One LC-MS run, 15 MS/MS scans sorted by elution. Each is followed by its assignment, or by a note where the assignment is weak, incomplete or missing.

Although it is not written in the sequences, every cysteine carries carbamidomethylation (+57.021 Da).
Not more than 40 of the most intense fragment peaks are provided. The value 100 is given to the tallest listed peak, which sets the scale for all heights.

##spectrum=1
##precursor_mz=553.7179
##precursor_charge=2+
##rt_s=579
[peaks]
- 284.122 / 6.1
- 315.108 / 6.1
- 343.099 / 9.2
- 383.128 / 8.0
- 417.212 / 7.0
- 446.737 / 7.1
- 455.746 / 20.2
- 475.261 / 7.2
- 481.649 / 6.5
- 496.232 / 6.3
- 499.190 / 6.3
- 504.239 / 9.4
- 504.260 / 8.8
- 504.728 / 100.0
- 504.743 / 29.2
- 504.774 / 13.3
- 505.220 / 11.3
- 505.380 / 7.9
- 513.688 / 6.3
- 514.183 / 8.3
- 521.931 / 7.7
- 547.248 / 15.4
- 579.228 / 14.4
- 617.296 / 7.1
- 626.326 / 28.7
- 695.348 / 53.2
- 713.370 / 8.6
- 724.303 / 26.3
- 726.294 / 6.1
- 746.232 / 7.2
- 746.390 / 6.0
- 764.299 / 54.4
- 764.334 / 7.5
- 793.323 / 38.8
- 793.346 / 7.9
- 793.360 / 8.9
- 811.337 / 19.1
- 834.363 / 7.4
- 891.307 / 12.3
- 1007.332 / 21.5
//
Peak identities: {"724.30": "y6", "891.31": "y7 +S(+79.97)", "383.13": "b3 +SKS(+79.97)", "626.33": "y6-H3PO4", "793.32": "y7-H3PO4", "504.73": "precursor-H3PO4 2+"}
Proposed sequence: SKS(+79.97)PAS(+79.97)VDR (confidence 60%); else S(+79.97)KSPAS(+79.97)VDR (confidence 30%)

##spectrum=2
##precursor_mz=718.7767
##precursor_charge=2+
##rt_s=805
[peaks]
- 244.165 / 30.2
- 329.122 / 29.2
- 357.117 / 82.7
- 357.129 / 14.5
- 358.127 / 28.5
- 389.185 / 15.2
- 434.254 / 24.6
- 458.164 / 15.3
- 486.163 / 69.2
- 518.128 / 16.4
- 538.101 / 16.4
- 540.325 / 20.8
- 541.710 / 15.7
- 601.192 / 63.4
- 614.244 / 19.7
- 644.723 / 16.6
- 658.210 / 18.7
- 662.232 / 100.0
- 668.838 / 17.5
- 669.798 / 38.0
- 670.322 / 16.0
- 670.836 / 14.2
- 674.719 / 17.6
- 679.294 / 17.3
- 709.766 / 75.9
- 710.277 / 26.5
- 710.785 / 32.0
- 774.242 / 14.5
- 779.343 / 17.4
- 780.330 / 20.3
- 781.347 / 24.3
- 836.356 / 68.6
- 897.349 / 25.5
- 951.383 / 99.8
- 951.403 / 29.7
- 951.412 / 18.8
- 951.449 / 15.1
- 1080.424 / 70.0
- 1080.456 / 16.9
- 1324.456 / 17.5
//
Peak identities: {"434.25": "y3 +MKR", "836.36": "y7", "951.38": "y8 +D", "1080.42": "y9 +E", "662.23": "y10 2+ +Y(+79.97)", "357.12": "b2 +IY(+79.97)", "486.16": "b3 +E", "601.19": "b4 +D", "658.21": "b5 +G", "329.12": "a2", "458.16": "a3", "709.77": "precursor-H2O 2+"}
Proposed sequence: IY(+79.97)EDGDDDMKR (confidence 99%)
Calculated monoisotopic mass: 1435.5327 Da
Stretches of unproven order: M9-R11

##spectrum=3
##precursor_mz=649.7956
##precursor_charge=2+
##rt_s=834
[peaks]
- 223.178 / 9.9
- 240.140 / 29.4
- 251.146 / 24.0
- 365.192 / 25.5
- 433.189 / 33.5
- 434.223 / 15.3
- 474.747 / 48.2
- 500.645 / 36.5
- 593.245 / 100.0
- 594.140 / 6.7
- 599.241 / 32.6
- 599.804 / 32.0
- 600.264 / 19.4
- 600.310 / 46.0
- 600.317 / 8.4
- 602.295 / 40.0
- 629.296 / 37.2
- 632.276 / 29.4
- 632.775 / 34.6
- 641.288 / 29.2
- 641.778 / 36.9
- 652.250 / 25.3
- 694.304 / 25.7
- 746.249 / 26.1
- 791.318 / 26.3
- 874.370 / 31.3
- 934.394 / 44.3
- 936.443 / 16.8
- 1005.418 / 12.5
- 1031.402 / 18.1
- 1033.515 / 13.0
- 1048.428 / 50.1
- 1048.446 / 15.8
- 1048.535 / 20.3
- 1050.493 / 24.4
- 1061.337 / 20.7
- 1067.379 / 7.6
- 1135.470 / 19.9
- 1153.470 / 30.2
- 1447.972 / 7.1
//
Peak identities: {"434.22": "y4", "934.39": "y8", "1048.43": "y9 +N", "593.25": "y10 2+ +H", "251.15": "b2 +LH", "365.19": "b3 +N", "433.19": "b7 2+", "1031.40": "y9-NH3", "791.32": "b6-NH3", "1005.42": "b9-H2O", "641.29": "precursor-NH3 2+"}
Proposed sequence: LHNTY(+79.97)VGASEK (confidence 90%)
Calculated monoisotopic mass: 1297.5704 Da
Stretches of unproven order: T4-G7, A8-K11

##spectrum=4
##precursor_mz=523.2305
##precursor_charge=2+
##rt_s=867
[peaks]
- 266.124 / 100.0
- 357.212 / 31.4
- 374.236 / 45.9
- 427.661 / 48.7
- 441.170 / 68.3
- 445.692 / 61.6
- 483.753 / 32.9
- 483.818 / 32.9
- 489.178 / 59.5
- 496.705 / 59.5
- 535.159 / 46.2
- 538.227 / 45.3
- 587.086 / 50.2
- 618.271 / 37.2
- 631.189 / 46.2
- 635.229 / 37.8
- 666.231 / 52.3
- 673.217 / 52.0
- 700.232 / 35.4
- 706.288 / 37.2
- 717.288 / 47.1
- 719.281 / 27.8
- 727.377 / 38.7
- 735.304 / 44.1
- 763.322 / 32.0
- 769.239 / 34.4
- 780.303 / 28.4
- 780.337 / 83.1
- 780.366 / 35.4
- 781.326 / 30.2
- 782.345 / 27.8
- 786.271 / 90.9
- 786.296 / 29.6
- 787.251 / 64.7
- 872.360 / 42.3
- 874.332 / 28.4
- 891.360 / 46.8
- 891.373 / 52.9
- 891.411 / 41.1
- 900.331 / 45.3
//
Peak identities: {"374.24": "y3 +NLK", "780.34": "y5 +YY(+79.97)", "266.12": "b2 +HQ", "786.27": "b5 +YY(+79.97)N", "357.21": "y3-NH3", "891.36": "y6-NH3", "769.24": "b5-NH3", "441.17": "b6-H2O 2+", "535.16": "internal-QYY(+79.97)"}
Proposed sequence: HQYY(+79.97)NLK (confidence 65%); else HQY(+79.97)YNLK (confidence 30%)

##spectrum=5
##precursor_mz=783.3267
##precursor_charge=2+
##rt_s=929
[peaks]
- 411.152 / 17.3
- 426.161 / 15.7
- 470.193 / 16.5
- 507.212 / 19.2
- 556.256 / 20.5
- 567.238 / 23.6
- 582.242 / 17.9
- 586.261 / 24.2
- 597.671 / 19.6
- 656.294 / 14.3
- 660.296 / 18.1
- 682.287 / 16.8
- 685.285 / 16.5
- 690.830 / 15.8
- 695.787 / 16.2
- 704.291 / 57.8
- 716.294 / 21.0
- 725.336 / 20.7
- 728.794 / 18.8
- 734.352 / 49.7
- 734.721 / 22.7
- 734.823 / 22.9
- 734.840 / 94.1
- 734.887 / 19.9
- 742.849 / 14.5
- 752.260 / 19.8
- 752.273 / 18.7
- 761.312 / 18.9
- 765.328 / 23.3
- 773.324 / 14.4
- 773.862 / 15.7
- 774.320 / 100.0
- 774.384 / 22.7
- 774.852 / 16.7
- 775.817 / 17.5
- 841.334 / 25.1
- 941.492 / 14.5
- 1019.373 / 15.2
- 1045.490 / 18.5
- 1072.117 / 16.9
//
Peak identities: {"704.29": "y12 2+", "725.34": "y6-NH3", "695.79": "y12-NH3 2+", "734.35": "precursor-H3PO4 2+", "774.32": "precursor-H2O 2+"}
Proposed sequence: ASNGDTPT(+79.97)HEDLTK (confidence 25%); else ASNGDT(+79.97)PTHEDLTK (confidence 25%); else ASNGDTPTHEDLT(+79.97)K (confidence 10%); else none of these (confidence 40%)

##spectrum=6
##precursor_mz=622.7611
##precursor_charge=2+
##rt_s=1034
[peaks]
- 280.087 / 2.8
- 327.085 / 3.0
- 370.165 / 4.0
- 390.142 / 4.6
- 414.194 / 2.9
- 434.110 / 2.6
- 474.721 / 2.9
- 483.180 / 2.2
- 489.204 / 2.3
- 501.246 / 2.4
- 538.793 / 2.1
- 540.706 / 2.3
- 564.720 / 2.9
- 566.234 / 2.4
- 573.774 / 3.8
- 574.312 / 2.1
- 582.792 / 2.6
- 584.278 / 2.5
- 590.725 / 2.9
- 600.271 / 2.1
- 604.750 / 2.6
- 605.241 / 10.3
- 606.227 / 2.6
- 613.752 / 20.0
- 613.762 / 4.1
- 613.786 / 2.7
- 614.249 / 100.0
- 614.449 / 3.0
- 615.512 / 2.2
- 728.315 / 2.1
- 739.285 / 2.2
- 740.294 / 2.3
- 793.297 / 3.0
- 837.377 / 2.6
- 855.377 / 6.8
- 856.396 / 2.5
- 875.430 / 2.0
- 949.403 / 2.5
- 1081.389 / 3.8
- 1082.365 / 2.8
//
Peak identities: {"390.14": "y2 +Y(+79.97)K", "489.20": "y3 +V", "855.38": "b6", "856.40": "y6-NH3", "739.29": "b5-NH3", "837.38": "b6-H2O", "1081.39": "b7-NH3", "540.71": "b7-H2O 2+", "573.77": "precursor-H3PO4 2+", "613.75": "precursor-H2O 2+", "614.25": "precursor-NH3 2+"}
Proposed sequence: QY(+79.97)RVEVY(+79.97)K (confidence 90%)
Calculated monoisotopic mass: 1243.5040 Da
Stretches of unproven order: Q1-E5, Y7-K8

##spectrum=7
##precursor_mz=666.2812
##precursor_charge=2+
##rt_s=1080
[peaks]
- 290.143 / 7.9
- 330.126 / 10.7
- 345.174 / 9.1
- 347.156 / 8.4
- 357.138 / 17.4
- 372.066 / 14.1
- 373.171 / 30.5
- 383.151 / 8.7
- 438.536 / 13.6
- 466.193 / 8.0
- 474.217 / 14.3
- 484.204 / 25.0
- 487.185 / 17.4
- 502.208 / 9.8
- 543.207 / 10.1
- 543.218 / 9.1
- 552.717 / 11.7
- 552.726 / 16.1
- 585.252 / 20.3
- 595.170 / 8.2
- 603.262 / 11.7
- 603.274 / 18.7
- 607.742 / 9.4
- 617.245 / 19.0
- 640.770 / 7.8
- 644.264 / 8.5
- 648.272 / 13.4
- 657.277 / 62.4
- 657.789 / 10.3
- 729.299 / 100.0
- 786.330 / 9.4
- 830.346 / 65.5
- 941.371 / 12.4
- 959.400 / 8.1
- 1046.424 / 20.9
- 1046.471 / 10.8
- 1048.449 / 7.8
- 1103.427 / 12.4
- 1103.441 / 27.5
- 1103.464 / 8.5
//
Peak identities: {"290.14": "y2 +DR", "729.30": "y5 +PY(+79.97)V", "830.35": "y6 +T", "959.40": "y7 +E", "1046.42": "y8 +S", "1103.44": "y9 +G", "373.17": "b4", "502.21": "b5 +E", "603.26": "b6 +T", "941.37": "y7-H2O", "543.22": "y9-H2O 2+", "607.74": "y10-H2O 2+", "484.20": "b5-H2O", "585.25": "b6-H2O", "345.17": "a4", "474.22": "a5", "657.28": "precursor-H2O 2+"}
Proposed sequence: VEGSETPY(+79.97)VDR (confidence 99%)
Calculated monoisotopic mass: 1330.5442 Da
Stretches of unproven order: V1-E2, P7-V9, D10-R11

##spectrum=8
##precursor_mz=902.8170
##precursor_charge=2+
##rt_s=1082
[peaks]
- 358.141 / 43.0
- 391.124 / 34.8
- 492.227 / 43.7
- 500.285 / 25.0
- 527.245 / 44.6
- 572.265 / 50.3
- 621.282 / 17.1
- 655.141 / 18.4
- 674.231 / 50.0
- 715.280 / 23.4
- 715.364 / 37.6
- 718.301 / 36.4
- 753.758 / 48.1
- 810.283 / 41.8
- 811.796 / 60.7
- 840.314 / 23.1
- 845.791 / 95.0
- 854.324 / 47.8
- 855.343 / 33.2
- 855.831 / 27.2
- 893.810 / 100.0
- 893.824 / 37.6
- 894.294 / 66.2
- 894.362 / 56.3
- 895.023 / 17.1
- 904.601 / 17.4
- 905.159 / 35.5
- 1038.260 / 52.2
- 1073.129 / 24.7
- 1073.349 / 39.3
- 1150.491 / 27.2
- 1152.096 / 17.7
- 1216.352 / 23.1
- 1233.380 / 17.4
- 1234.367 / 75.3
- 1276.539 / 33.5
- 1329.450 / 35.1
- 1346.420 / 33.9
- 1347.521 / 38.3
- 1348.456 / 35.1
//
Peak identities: {"715.28": "y5", "1073.35": "y7 +Y(+79.97)D", "1233.38": "y8 +C", "810.28": "y12 2+", "845.79": "y13 2+ +A", "358.14": "b4", "572.27": "b6 +TI", "1216.35": "y8-NH3", "1329.45": "y9-NH3", "893.81": "precursor-H2O 2+", "894.29": "precursor-NH3 2+"}
Proposed sequence: NADGTICY(+79.97)DSTHY(+79.97)K (confidence 85%); else none of these (confidence 15%)
Calculated monoisotopic mass: 1803.6212 Da
Stretches of unproven order: D3-G4, T5-I6, Y8-D9, S10-K14

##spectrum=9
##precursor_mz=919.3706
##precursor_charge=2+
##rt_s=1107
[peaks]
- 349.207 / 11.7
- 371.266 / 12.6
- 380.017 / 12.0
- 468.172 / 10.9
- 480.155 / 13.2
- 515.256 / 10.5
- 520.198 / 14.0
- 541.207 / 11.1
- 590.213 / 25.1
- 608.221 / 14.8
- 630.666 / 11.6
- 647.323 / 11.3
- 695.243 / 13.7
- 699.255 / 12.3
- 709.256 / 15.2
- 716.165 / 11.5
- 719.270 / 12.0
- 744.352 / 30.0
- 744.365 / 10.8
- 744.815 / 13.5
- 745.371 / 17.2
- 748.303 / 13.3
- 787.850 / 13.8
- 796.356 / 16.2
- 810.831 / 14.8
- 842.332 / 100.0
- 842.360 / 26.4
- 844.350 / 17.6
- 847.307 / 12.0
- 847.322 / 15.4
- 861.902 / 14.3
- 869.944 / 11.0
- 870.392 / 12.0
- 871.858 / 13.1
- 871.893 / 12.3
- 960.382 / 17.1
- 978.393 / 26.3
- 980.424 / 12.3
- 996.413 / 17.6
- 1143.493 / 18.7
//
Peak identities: {"842.33": "y7", "1143.49": "y10 +STI", "608.22": "b5", "695.24": "b6 +S", "996.41": "b9 +STI", "744.35": "y7-H3PO4", "590.21": "b5-H2O", "978.39": "b9-H2O", "870.39": "precursor-H3PO4 2+"}
Proposed sequence: MSQCTSSTIPSSS(+79.97)QEK (confidence 20%); else MSQCTSSTIPSS(+79.97)SQEK (confidence 20%); else MSQCTSSTIPS(+79.97)SSQEK (confidence 15%); else none of these (confidence 45%)

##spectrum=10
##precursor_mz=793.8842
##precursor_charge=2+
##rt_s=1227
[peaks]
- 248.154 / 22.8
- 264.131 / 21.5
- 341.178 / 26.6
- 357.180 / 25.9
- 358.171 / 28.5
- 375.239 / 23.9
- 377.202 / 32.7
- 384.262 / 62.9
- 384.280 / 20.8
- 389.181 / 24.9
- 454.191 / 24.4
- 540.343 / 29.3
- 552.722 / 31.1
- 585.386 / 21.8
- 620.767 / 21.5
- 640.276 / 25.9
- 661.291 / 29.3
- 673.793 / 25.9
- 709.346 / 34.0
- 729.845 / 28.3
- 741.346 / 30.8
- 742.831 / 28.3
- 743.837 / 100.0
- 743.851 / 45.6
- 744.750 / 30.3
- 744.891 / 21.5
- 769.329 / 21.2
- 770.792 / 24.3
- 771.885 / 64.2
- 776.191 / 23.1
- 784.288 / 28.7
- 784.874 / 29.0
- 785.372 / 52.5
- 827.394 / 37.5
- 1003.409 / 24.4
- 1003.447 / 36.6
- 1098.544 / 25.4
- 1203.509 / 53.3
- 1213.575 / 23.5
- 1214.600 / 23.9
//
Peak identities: {"552.72": "y9 2+", "1203.51": "y10 +V", "729.85": "y13 2+ +LAA", "384.26": "b4", "827.39": "b7 +VTY(+79.97)", "358.17": "y3-NH3", "744.89": "precursor-H3PO4 2+", "784.87": "precursor-H2O 2+", "785.37": "precursor-NH3 2+"}
Proposed sequence: KLAAVTY(+79.97)NGVDNNK (confidence 70%); else KLAAVT(+79.97)YNGVDNNK (confidence 15%)

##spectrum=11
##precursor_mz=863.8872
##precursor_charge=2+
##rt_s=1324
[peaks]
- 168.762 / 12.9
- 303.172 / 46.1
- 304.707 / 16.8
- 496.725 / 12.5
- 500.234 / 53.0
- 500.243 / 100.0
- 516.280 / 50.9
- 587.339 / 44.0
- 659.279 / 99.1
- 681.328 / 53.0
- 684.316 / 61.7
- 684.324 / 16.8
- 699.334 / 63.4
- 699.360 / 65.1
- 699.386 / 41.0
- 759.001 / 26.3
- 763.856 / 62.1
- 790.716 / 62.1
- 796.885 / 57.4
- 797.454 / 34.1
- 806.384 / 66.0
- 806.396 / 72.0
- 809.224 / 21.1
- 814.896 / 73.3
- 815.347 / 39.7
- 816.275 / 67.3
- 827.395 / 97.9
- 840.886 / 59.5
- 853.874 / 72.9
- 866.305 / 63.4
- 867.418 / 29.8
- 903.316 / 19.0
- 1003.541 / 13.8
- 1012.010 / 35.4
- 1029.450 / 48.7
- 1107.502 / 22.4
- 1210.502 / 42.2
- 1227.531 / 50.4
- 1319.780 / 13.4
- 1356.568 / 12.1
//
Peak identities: {"303.17": "y3 +GAR", "1227.53": "y11", "1356.57": "y12 +E", "763.86": "y14 2+ +AV", "500.23": "b5", "699.33": "b7 +QA", "827.40": "b8 +Q", "1210.50": "y11-NH3", "681.33": "b7-H2O", "814.90": "precursor-H3PO4 2+"}
Proposed sequence: EAAVEQAQS(+79.97)ETSLGAR (confidence 30%); else EAAVEQAQSETS(+79.97)LGAR (confidence 15%); else EAAVEQAQSET(+79.97)SLGAR (confidence 10%); else none of these (confidence 45%)

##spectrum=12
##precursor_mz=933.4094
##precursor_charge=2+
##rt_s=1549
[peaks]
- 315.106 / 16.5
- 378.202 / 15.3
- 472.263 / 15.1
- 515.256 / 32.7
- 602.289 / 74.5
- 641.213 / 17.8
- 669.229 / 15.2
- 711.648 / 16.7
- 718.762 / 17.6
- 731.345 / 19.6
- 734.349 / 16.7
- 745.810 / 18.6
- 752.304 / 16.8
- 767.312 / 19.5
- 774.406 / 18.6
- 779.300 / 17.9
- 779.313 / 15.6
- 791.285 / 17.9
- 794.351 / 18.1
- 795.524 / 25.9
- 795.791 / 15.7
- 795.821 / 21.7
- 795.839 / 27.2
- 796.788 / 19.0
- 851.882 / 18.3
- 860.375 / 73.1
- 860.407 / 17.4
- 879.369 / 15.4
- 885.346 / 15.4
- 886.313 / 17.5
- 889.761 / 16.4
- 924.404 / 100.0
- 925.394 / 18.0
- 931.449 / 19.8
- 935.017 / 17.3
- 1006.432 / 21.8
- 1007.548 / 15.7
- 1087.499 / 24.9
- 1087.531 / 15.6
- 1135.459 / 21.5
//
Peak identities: {"515.26": "y5", "602.29": "y6 +S", "860.38": "y8 +EE", "1087.50": "y10 +VQ", "378.20": "b3 +YLT", "779.30": "b6 +GTY(+79.97)", "1006.43": "b8 +VQ", "924.40": "precursor-H2O 2+"}
Proposed sequence: YLTGTY(+79.97)VQEESPEGGR (confidence 80%); else YLTGT(+79.97)YVQEESPEGGR (confidence 5%); else none of these (confidence 15%)

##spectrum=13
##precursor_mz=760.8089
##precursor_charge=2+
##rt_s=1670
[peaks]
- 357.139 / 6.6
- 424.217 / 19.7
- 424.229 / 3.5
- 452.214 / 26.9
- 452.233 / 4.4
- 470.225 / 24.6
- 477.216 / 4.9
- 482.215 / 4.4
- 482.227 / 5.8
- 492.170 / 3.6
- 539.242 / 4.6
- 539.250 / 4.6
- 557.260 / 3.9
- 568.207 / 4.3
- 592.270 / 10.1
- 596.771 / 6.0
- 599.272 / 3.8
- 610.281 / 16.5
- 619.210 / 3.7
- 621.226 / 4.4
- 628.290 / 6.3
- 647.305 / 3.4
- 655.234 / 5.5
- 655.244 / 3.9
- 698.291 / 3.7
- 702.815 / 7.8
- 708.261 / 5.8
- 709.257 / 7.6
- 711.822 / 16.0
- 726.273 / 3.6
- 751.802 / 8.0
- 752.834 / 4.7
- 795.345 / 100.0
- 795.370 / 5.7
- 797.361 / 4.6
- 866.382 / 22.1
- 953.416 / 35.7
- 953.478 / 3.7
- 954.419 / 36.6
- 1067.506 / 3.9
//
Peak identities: {"482.22": "y3 +CFR", "698.29": "y5 +SE", "795.35": "y6 +P", "866.38": "y7 +A", "953.42": "y8 +S", "477.22": "y8 2+", "568.21": "b5", "655.23": "b6 +S", "726.27": "b7 +A", "596.77": "y11-H3PO4 2+", "647.31": "y12-H3PO4 2+", "357.14": "b4-H3PO4", "470.23": "b5-H3PO4", "557.26": "b6-H3PO4", "628.29": "b7-H3PO4", "708.26": "b7-H2O", "711.82": "precursor-H3PO4 2+", "751.80": "precursor-H2O 2+", "954.42": "y8 13C"}
Proposed sequence: ETGS(+79.97)ISAPSECFR (confidence 90%); else ET(+79.97)GSISAPSECFR (confidence 5%)
Calculated monoisotopic mass: 1519.6014 Da
Stretches of unproven order: E1-I5, S9-E10, C11-R13

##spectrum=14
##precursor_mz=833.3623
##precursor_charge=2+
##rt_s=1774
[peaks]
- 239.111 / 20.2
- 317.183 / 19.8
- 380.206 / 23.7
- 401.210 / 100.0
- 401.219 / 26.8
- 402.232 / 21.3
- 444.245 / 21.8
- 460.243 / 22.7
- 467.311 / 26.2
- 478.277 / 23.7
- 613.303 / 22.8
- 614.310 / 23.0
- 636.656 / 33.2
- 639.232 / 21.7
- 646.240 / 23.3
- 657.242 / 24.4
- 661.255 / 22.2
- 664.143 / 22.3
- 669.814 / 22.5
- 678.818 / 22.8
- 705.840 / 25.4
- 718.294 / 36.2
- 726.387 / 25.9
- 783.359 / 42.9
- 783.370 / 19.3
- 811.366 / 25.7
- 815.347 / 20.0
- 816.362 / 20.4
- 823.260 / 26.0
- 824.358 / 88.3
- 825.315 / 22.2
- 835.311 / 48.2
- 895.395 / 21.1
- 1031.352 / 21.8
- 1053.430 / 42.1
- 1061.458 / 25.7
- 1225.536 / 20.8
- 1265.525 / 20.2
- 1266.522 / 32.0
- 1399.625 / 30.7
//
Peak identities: {"401.21": "y3 +PER", "613.30": "y5 +PD", "726.39": "y6 +I", "1399.63": "y11", "1053.43": "b8", "1265.53": "b10 +PD", "239.11": "a2", "824.36": "precursor-H2O 2+"}
Proposed sequence: HELSTEY(+79.97)IPDPER (confidence 85%); else none of these (confidence 15%)
Calculated monoisotopic mass: 1664.7083 Da
Stretches of unproven order: H1-E2, L3-Y7, P9-D10, P11-R13

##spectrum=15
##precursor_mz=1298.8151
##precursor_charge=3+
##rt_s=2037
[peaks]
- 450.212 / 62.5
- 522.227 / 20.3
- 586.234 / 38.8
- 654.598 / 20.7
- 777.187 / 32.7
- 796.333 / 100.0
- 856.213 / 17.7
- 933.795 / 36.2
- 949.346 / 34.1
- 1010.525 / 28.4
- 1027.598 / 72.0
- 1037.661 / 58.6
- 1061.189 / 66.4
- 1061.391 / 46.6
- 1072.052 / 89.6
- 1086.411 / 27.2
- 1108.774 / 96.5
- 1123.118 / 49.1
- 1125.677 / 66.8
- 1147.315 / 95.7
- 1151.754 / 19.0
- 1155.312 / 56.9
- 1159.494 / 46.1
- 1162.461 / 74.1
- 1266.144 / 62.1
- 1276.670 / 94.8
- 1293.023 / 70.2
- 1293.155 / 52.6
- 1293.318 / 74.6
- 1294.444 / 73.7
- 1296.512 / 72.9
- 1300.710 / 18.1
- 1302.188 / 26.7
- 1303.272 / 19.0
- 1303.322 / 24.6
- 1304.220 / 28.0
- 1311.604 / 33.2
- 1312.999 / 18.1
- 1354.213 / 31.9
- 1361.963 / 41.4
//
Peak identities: {"796.33": "y6", "933.80": "y15 2+", "450.21": "b5", "1061.39": "b10", "1266.14": "precursor-H3PO4 3+", "1293.16": "precursor-NH3 3+"}
Proposed sequence: GSAPHSES(+79.97)DLPEQEEEILGS(+79.97)DDDEQEDPNDYCK (confidence 30%); else GSAPHS(+79.97)ESDLPEQEEEILGS(+79.97)DDDEQEDPNDYCK (confidence 15%); else GS(+79.97)APHSESDLPEQEEEILGS(+79.97)DDDEQEDPNDYCK (confidence 10%); else none of these (confidence 45%)

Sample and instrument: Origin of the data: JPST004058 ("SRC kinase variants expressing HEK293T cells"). Organism: Homo sapiens. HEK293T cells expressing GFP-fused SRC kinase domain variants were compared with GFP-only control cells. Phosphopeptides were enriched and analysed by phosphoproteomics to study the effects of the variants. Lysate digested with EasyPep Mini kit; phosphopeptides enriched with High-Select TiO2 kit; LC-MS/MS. Sample details: strain: HEK293T; material: cell lysate; extract: TiO2 phosphopeptide enrichment. Protease for the digest: trypsin.